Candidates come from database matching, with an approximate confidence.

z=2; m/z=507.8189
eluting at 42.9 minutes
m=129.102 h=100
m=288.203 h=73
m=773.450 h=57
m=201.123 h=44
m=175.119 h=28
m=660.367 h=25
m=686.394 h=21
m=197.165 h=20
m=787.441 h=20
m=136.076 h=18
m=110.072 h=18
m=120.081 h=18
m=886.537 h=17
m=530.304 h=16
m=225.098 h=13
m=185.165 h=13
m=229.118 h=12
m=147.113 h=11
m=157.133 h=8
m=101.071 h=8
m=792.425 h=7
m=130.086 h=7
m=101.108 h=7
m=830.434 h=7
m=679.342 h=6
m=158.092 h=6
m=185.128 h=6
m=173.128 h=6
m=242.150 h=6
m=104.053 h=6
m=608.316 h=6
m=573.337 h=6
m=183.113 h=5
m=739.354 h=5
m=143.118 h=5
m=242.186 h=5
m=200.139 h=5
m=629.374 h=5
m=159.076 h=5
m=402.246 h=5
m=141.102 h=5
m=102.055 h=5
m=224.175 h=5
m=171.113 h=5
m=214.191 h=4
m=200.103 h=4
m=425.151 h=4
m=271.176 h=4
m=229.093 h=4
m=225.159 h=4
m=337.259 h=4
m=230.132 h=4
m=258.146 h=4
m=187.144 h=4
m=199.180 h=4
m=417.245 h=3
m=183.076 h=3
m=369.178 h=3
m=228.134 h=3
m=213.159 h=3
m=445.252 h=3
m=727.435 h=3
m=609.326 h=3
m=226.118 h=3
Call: KILSAVDLR
Conf.: 99%
Calculated monoisotopic mass: 1013.6233 Da; Mass error: -0.1 ppm; Bond coverage: 6 of 8; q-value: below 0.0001; Species: Drosophila melanogaster; Measured neutral mass: 1013.623 Da; Order not fixed by the main ion series: A5-D7
Marked peaks: 175.119: y(1) | 288.203: y(2) | 573.337: y(5) | 660.367: y(6) | 773.450: y(7) | 886.537: y(8) | 242.186: b(2) | 727.435: b(7) | 158.092: y(1)-NH3 | 271.176: y(2)-NH3 | 224.175: b(2)-H2O | 225.159: b(2)-NH3 | 337.259: b(3)-H2O | 101.108: a(1) | 214.191: a(2) | 258.146: SAV internal

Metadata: The origin of the sample is Drosophila melanogaster. Digest: trypsin. Acquired on Q Exactive with HCD.